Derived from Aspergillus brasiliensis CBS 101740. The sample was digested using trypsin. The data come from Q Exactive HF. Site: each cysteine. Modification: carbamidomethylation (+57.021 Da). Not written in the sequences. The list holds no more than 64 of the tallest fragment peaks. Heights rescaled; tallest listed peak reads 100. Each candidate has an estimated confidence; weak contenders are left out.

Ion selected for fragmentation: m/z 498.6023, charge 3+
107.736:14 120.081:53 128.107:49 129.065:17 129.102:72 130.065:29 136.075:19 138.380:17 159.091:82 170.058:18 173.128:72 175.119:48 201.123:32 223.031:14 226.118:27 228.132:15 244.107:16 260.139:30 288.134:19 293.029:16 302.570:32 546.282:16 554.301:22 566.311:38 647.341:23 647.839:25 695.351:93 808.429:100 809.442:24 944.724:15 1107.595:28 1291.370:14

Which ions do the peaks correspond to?
120.081 imm F
159.091 imm W
173.128 a2
175.119 y1
201.123 b2
244.107 int. WG
260.139 int. TW-CO
288.134 int. TW
554.301 y9(2+)
566.311 y4
647.341 y10(2+)
647.839 y10(2+) iso1
695.351 y5
808.429 y6
1107.595 y9

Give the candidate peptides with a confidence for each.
{"VTWGNKIEFLMR": 0.99}

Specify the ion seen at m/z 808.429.
The identity of the m/z 808.429 peak is y6: the last 6 residues (IEFLMR), charge 1+.

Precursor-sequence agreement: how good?
The calculated m/z comes out at 498.6026, for an error of -0.7 ppm.

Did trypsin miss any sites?
Cleavage was missed after K6, for a total of 1.